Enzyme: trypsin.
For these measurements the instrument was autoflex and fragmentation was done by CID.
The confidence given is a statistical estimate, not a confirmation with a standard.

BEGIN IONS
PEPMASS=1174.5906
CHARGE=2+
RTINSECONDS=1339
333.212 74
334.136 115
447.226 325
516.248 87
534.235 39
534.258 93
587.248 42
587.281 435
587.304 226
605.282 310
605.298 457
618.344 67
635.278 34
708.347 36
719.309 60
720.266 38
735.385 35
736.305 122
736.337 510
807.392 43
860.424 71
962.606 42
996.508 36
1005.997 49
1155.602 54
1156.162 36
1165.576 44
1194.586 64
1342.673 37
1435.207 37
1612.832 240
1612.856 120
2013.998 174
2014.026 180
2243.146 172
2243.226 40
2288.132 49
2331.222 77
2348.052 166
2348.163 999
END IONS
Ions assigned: y3 +VSK (333.212) | y6 +GEV (618.344) | y14 (1612.832) | b2 +(+57.02)-FE (334.136) | b3 +I (447.226) | b4 +S (534.258) | b5 +A (605.298) | b6 +M (736.337) | b10 (1194.586) | b4-H2O (516.248) | b5-H2O (587.281) | parent-H2O++ (1165.576) | parent (2348.163)
Putative peptide: (+57.02)-FEISAMPTFLFFQNGEVVSK
Conf.: tentative